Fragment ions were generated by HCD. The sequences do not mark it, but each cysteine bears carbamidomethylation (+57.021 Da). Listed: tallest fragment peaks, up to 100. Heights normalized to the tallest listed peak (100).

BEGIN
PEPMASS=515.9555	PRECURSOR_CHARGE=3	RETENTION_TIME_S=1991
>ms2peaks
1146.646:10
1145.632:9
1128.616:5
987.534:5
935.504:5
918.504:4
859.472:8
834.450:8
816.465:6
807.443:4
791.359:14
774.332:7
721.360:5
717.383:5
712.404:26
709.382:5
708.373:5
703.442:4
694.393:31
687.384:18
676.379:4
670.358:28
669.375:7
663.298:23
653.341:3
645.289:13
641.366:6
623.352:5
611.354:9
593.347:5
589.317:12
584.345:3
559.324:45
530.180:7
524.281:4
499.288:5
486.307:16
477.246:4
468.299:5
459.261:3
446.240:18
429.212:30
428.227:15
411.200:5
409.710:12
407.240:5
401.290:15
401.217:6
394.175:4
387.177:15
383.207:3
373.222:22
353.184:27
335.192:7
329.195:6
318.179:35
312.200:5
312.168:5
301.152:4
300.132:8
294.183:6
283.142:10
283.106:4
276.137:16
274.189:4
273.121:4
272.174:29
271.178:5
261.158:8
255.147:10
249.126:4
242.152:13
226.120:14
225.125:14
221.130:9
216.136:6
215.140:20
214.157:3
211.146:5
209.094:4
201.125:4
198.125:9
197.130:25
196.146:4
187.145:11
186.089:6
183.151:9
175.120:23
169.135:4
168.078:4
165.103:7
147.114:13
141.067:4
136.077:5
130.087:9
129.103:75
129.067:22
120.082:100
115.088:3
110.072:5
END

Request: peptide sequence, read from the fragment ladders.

The 3+ precursor at m/z 515.9555 corresponds to a neutral mass of 1544.845 Da.

The y-ion series, read from the C-terminus, with a start of 19.018 (water plus a proton):
y1 147.114: +128.096 = K
y2 261.158: +114.044 = N
y3 318.179: +57.021 = G
y4 446.240: +128.061 = Q
y5 559.324: +113.084 = L/I
y6 687.384: +128.060 = Q
y7 834.450: +147.066 = F
y8 935.504: +101.054 = T
y10 1145.632: +210.128 = tentatively L/I + P, order unknown
MH+ - last y ion: 400.22 = a gap that this step does not resolve

b ions: N-terminus first, starting mass one proton (1.007):
b(n) 129.067: +128.060 = tentatively Q, or A + G, order unknown
b(n) 186.089: +57.022 = G
b(n) 273.121: +87.032 = S
b(n) 401.217: +128.096 = K
b(n) 611.354: +210.137 = tentatively L/I + P, order unknown
b(n) 712.404: +101.050 = T
b(n) 859.472: +147.068 = F
b(n) 987.534: +128.062 = Q

The steps fix <gap 128.060>GSK<gap 210.137>TFQLQGNK, where a mass stands for residues that they leave open. Leu and Ile weigh the same, so both are written L.

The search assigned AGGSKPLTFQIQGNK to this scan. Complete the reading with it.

The gap of 128.060 is AG, calculated 128.059.
The gap of 210.137 is PL, calculated 210.137.
The peptide's calculated mass is 1544.831 Da.

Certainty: confident, 99%
What each peak is:
| m/z | ion |
|---|---|
| 120.082 | imm F |
| 129.067 | b2+ |
| 129.103 | y1-H2O+ |
| 130.087 | y1-NH3+ |
| 147.114 | y1+ |
| 168.078 | b3-H2O+ |
| 183.151 | internal PL-CO |
| 186.089 | b3+ |
| 187.145 | internal LT-CO |
| 197.130 | internal LT-H2O |
| 198.125 | internal SK-H2O |
| 211.146 | internal PL |
| 214.157 | internal QI-CO |
| 215.140 | internal LT |
| 216.136 | internal SK |
| 221.130 | internal TF-CO |
| 242.152 | internal QI |
| 249.126 | internal TF |
| 261.158 | y2+ |
| 273.121 | b4+ |
| 276.137 | internal FQ |
| 300.132 | internal QGN |
| 301.152 | y3-NH3+ |
| 318.179 | y3+ |
| 373.222 | a5+ |
| 383.207 | b5-H2O+ |
| 401.217 | b5+ |
| 428.227 | y4-H2O+ |
| 429.212 | y4-NH3+ |
| 446.240 | y4+ |
| 459.261 | internal PLTF |
| 559.324 | y5+ |
| 593.347 | b7-H2O+ |
| 611.354 | b7+ |
| 670.358 | y6-NH3+ |
| 687.384 | y6+ |
| 694.393 | b8-H2O+ |
| 712.404 | b8+ |
| 834.450 | y7+ |
| 859.472 | b9+ |
| 935.504 | y8+ |
| 987.534 | b10+ |
| 1128.616 | y10-NH3+ |
| 1145.632 | y10+ |